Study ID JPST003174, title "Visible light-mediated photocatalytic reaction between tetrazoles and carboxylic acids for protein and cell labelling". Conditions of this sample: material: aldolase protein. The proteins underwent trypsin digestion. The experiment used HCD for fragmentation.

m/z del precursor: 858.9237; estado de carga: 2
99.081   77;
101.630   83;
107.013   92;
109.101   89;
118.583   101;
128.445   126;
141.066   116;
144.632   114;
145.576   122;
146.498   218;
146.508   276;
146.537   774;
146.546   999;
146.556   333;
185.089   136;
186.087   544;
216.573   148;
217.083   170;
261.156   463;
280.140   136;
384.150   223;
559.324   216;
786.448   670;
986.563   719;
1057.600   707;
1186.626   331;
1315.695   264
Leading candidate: GQSEEEASINLNAINK, probability 99%
Elemental formula: C70H117N21O29
Explained intensity: 48%
Backbone bonds with an ion: 7 of 15
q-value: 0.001
Measured neutral mass: 1715.833 Da
Order not fixed by the main ion series: G1-Q2, S3-E4, S8-I9, N10-L11, N12-I14, N15-K16
Matched peaks:
- 261.156: y2
- 559.324: y5
- 786.448: y7
- 986.563: y9
- 1057.600: y10
- 1315.695: y12
- 186.087: b2
- 384.150: b4-H2O
- 217.083: internal-SE